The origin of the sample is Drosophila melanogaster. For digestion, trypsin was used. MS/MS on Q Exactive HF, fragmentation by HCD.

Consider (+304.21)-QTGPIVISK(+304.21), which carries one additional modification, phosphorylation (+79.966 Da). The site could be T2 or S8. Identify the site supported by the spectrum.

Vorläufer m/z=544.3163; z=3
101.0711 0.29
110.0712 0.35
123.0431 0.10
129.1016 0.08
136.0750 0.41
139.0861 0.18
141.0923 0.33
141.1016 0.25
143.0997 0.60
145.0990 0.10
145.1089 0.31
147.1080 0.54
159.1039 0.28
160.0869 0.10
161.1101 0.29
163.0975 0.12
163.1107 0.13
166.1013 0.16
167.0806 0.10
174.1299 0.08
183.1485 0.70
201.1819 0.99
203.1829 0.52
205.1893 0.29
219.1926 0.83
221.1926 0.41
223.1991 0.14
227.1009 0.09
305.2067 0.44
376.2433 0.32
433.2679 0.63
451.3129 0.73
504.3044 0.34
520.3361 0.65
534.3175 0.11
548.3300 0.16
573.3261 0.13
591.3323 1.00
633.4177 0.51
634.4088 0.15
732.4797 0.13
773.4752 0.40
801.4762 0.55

The modification sits at S8, so the peptide is (+304.21)-QTGPIVIS(+79.97)K(+304.21). S8 fits b2 at 534.3175 and b5 at 801.4762; the alternative, T2, fails to.

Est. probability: 0.99
What each peak is: 101.0711 = immonium Q, 433.2679 = b1, 451.3129 = y1, 520.3361 = y2-H3PO4, 534.3175 = b2, 573.3261 = b3-H2O, 591.3323 = b3, 633.4177 = y3-H3PO4, 732.4797 = y4-H3PO4, 773.4752 = a5, 801.4762 = b5